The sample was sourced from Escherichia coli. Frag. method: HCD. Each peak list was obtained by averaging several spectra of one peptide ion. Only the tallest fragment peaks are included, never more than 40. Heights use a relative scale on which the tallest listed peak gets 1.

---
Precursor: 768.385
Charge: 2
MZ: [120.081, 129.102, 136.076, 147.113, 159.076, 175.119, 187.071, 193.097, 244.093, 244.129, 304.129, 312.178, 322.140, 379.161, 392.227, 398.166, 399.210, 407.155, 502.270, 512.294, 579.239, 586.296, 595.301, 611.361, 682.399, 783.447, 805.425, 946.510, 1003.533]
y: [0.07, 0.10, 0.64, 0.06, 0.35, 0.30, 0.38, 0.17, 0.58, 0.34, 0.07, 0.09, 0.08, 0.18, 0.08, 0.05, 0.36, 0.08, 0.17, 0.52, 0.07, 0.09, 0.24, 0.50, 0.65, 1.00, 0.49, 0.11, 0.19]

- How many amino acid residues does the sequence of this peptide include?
  14 residues long.

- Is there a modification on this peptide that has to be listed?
  Yes, specifically oxidation on M1.

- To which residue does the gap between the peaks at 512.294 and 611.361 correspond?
  Here the gap is 99.067, a match for valine (V) with its residue mass of 99.068.

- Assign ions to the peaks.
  {"y1": 175.119, "y2": 312.178, "y3": 399.210, "y4": 512.294, "y5": 611.361, "y6": 682.399, "y7": 783.447, "y7^2": 392.227, "y8": 946.510, "y9": 1003.533, "y9^2": 502.270, "y11^2": 595.301, "y11-H2O^2": 586.296, "internal DA-CO": 159.076, "internal DA": 187.071, "internal DAG": 244.093, "internal KD": 244.129, "internal GYT-H2O": 304.129, "internal GYT": 322.140, "internal DAGY": 407.155, "Imm-Y": 136.076}

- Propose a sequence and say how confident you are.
  M(+15.99)AKDAGYTAVISHR
Probability correct: 0.99
Other possibilities: none

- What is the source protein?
  Enolase (eno, P0A6P9), residues 358 to 371.

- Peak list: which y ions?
  y1, y2, y3, y4, y5, y6, y7, y8, y9 and y11.